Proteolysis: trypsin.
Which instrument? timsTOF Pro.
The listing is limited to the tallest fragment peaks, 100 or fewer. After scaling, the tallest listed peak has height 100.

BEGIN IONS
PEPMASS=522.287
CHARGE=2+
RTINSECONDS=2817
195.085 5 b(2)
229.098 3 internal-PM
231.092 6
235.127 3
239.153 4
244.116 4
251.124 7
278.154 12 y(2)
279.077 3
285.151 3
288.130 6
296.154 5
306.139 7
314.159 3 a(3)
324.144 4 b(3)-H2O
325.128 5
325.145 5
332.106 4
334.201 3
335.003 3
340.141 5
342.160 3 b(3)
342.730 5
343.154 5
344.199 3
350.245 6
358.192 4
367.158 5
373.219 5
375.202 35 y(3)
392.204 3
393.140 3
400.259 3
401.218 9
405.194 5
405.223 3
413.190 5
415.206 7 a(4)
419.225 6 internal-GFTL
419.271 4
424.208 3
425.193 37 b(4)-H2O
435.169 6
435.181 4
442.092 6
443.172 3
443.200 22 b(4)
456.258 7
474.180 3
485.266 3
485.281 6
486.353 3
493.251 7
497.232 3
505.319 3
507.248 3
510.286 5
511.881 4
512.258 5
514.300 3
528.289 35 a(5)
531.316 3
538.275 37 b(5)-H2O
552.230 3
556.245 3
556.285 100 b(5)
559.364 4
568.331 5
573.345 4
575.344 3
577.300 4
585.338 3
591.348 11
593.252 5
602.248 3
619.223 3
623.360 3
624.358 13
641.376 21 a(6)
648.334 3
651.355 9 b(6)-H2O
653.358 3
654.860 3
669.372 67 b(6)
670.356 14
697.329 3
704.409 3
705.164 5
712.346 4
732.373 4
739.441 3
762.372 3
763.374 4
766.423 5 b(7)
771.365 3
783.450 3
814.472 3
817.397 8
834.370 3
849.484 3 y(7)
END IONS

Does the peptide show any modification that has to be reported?
None to report.

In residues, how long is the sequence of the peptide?
Peptide length = 9 residues.

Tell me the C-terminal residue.
Lysine [K].

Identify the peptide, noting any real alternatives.
HGFTLIPMK [99%]

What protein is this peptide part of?
Complement C4-B isoform X1 (c4b, A0A6P6R371, Carassius auratus), residues 684 to 692 (other genes whose proteins hold it: 7).

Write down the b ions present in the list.
b2, b3, b4, b5, b6 and b7.

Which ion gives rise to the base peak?
That peak, m/z 556.285, is b(5): the first 5 residues (HGFTL), charge 1+.